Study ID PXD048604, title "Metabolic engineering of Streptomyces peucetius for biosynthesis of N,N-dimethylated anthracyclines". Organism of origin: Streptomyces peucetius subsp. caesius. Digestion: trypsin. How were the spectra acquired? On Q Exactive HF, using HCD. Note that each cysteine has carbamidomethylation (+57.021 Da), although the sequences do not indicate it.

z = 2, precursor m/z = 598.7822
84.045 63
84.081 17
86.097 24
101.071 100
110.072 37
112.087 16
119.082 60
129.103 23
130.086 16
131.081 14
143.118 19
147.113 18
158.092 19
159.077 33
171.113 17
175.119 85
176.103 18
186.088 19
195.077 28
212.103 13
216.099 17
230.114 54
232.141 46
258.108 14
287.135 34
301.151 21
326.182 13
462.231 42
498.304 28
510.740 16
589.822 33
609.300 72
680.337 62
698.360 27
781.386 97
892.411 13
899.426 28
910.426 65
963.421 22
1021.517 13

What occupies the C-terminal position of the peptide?
Arginine, i.e. R.

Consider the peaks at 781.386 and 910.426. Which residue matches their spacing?
That is a gap of 129.040, so it matches glutamate (E) (residue mass 129.043).

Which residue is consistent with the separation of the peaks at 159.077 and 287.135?
The spacing comes out at 128.058. That corresponds to glutamine (Q), residue mass 128.059.

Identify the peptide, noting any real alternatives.
TGQETAFTEGR
P(correct): 99%

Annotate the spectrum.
[(84.05, "imm E-H2O"), (101.07, "imm Q"), (112.09, "imm R-NH3"), (131.08, "a2"), (158.09, "y1-NH3"), (159.08, "b2"), (175.12, "y1"), (186.09, "int(GQ)"), (230.11, "int(QE-CO)"), (232.14, "y2"), (258.11, "int(QE)"), (287.14, "b3"), (462.23, "y4"), (510.74, "y9-H2O++"), (609.30, "y5"), (680.34, "y6"), (781.39, "y7"), (892.41, "y8-H2O"), (910.43, "y8")]

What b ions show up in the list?
b2 and b3.

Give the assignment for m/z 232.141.
The peak at m/z 232.141 is the ion y2, which here means the last 2 residues (GR), charge 1+.